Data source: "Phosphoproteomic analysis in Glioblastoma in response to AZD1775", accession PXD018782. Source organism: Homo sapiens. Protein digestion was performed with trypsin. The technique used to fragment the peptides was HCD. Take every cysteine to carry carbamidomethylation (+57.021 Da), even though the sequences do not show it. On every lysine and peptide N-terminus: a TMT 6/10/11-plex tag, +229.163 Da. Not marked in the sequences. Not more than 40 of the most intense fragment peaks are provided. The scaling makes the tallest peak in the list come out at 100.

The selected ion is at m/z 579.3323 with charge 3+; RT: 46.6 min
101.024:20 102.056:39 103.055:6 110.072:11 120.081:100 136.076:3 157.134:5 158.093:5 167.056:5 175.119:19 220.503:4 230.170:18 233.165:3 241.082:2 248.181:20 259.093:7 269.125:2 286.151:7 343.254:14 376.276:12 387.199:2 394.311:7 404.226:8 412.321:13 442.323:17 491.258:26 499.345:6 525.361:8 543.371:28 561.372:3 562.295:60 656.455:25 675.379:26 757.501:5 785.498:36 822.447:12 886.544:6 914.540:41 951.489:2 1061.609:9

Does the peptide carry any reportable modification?
No.

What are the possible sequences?
1. LVTLEEFLASTQR 99%

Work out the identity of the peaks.
immonium E = 102.056, immonium F = 120.081, y1-NH3 = 158.093, y1 = 175.119, intact tag = 230.170, int EE-H2O = 241.082, int EE = 259.093, y2-NH3 = 286.151, b1 = 343.254, y3-NH3 = 387.199, y3 = 404.226, b2 = 442.323, y4 = 491.258, b3-H2O = 525.361, b3 = 543.371, y5 = 562.295, b4 = 656.455, y6 = 675.379, a5 = 757.501, b5 = 785.498, y7 = 822.447, a6 = 886.544, b6 = 914.540, y8 = 951.489, b7 = 1061.609

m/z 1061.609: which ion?
At m/z 1061.609: b7, corresponding to the first 7 residues (LVTLEEF), charge 1+.